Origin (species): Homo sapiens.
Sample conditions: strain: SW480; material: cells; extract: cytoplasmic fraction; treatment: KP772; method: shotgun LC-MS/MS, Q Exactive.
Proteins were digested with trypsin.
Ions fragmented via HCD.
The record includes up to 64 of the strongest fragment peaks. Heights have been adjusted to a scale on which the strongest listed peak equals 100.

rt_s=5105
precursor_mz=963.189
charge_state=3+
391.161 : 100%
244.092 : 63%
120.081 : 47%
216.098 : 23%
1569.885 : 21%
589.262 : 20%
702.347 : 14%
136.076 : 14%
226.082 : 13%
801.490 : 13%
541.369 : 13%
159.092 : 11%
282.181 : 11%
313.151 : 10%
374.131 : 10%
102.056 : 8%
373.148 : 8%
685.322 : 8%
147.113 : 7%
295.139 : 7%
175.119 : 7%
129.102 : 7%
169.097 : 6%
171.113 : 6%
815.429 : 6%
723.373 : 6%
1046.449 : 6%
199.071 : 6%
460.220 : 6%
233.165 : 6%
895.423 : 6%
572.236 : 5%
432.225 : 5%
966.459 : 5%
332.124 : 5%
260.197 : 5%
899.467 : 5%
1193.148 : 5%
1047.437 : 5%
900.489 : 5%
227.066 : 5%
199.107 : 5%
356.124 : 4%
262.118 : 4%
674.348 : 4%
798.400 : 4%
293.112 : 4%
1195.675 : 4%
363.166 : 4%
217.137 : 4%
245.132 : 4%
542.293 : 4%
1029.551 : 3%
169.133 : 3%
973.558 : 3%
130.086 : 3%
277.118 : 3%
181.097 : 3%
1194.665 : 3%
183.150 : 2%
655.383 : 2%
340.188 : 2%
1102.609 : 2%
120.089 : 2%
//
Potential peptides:
* NEFIPTNFEILPLEKEATPYPALIK: fairly high, 90%
Modified residues: none | Formula: C137H211N29O39 | Calculated monoisotopic mass: 2886.5419 Da | Share of listed intensity explained: 78% | Source protein: Insulin-degrading enzyme (IDE, P14735) | Protein's organism: Homo sapiens
Fragment assignments: {"b3": 391.161, "b2": 244.092, "Imm-F": 120.081, "a2": 216.098, "y14": 1569.885, "PTNFE internal": 589.262, "b6": 702.347, "Imm-Y": 136.076, "b2-H2O": 226.082, "y7": 801.490, "y5": 541.369, "PAL internal": 282.181, "PTN internal": 313.151, "b3-NH3": 374.131, "Imm-E": 102.056, "b3-H2O": 373.148, "b6-NH3": 685.322, "y1": 147.113, "PTN-H2O internal": 295.139, "y1-H2O": 129.102, "PA internal": 169.097, "PT-CO internal": 171.113, "PTNF internal": 460.220, "y2": 260.197, "b2-NH3": 227.066, "PT internal": 199.107, "NF internal": 262.118, "a6": 674.348, "a3": 363.166, "PYPAL internal": 542.293, "y9": 973.558, "y1-NH3": 130.086, "EF internal": 277.118, "PT-H2O internal": 181.097, "PYPALI internal": 655.383, "PLE internal": 340.188, "y10": 1102.609}